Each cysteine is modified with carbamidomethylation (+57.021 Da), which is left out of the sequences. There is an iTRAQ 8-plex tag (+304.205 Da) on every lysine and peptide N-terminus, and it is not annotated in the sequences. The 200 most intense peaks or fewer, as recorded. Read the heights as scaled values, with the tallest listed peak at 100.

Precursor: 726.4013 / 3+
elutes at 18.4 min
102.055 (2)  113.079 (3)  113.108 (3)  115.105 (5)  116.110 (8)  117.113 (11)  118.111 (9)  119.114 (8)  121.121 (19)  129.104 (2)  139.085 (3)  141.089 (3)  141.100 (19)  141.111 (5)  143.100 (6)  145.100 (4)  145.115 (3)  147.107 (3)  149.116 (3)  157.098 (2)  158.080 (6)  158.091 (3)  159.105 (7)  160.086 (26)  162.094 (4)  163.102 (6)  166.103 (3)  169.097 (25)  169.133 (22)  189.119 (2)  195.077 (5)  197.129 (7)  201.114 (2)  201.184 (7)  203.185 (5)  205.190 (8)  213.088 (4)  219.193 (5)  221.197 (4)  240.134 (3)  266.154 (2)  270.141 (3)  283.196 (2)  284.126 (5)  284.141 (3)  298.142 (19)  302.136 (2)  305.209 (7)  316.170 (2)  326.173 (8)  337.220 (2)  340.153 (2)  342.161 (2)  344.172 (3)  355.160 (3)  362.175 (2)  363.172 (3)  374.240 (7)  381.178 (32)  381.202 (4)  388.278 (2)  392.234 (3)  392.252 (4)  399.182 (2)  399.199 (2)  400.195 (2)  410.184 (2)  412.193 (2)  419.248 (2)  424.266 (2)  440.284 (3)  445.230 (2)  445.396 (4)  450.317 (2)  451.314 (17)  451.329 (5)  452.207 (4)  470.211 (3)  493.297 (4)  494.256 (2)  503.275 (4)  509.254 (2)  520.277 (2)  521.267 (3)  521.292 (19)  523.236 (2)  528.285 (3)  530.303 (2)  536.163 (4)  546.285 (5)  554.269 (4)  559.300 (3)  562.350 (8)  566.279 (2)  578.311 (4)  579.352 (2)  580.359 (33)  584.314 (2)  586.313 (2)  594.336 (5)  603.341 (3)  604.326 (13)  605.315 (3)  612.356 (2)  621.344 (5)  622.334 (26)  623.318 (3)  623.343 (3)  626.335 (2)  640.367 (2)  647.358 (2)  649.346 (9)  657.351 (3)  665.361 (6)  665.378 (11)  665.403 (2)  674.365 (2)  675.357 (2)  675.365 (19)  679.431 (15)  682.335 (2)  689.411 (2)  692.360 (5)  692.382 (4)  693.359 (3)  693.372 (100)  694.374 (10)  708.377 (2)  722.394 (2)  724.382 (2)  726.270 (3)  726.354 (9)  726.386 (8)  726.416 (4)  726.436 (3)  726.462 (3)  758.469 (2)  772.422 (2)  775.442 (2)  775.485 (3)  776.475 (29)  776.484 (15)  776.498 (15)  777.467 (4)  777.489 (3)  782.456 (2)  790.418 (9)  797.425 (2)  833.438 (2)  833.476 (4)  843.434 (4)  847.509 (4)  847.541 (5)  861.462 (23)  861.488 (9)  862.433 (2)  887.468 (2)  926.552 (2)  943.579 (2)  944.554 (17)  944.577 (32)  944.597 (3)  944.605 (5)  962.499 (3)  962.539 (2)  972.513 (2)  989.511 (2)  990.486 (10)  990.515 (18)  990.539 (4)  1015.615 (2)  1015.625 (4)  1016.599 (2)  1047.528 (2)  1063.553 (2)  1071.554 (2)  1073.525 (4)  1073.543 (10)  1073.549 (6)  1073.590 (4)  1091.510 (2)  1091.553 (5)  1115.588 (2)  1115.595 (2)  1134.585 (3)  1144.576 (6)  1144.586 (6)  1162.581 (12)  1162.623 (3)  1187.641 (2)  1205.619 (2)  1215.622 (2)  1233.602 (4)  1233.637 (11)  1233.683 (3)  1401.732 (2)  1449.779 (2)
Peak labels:
- b4, 693.372
- y2, 580.359
- y6, 944.577
- b3, 622.334
- int(AP), 169.097
- b6, 861.462
- int(PV-CO), 169.133
- b4-H2O, 675.365
- b2, 521.292
- tag reporter, 121.121
- int(PAE), 298.142
- b7, 990.515
- y1, 451.314
- y3, 679.431
- y4, 776.484
- b3-H2O, 604.326
- b9, 1162.581
- a4, 665.378
- tag reporter, 117.113
- b10, 1233.637
- b4 isotope, 694.374
- b8-H2O, 1073.543
- tag reporter, 118.111
- b5, 790.418
- int(PVE), 326.173
- tag reporter, 116.110
- tag reporter, 119.114
- y2-H2O, 562.350
- int(PV), 197.129
- b9-H2O, 1144.576
- tag reporter, 115.105
- a3, 594.336
- b8, 1091.553
- int(ETA-H2O), 284.126
- a2, 493.297
- b2-H2O, 503.275
- y7, 1015.625
- b1, 392.252
- y5, 847.509
- y4 isotope, 777.489
- int(APA), 240.134
- b3 isotope, 623.343
- tag reporter, 113.108
- b7-H2O, 972.513
- b10-H2O, 1215.622
- y5^2+, 424.266
- immonium E, 102.055
- int(ETA), 302.136
- y4-H2O, 758.469
- y6-H2O, 926.552
- b12, 1401.732
- a8, 1063.553
- b5-H2O, 772.422
Interpretation: SETAPAETAAPAPVEK [99%]
Monoisotopic mass: 2176.1837 Da
Precursor neutral mass: 2176.182 Da
Stretches of unproven order: none

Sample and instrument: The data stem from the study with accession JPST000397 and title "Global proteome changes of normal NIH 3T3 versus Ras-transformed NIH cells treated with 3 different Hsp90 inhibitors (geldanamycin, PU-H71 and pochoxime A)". The specimen is from Mus musculus. Sample conditions: material: cultured fibroblast cells; time: 24 h treatment; medium: DMEM with 10% fetal bovine serum; mixed in run: normal NIH-3T3 and Ras-transformed NIH-3T3 cells treated with vehicle (DMSO), geldanamycin, PU-H71 or pochoxime A. Proteins were proteolysed with trypsin. Tandem mass spectra were obtained on TripleTOF 5600.